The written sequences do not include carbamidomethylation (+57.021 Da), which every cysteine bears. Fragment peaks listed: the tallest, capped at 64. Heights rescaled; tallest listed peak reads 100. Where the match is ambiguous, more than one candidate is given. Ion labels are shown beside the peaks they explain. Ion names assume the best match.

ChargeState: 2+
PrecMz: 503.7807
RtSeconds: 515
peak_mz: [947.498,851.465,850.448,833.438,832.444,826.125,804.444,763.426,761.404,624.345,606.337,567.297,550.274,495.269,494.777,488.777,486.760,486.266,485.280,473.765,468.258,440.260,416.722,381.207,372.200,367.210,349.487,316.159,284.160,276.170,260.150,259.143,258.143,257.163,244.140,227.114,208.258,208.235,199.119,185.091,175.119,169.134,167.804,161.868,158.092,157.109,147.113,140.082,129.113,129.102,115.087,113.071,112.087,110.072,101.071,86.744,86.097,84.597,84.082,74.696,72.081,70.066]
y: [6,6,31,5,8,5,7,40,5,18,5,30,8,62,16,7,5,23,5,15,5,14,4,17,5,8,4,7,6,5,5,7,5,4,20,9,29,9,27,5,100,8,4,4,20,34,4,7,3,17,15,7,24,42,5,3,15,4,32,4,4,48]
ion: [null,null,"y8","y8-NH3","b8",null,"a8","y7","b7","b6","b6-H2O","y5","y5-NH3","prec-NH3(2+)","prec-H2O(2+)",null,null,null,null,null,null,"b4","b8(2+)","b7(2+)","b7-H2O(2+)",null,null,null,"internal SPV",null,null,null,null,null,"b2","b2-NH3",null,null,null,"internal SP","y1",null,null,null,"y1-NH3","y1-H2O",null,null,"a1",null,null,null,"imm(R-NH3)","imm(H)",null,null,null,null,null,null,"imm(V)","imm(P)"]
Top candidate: RSPVPSHAR, probability 0.99
PTMs: none | Monoisotopic mass: 1005.5468 Da | Share of listed intensity explained: 65% | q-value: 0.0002 | From protein: Myelin basic protein (MBP, A0ABI7VTS4) | Organism: Felis catus | Residues whose order the peaks leave open: P3-V4, P5-S6

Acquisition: The sample was prepared from Felis catus. Conditions of this sample: material: brain tissue; health: healthy. For digestion, trypsin was used. The instrument was Q Exactive HF, and the fragmentation method was HCD.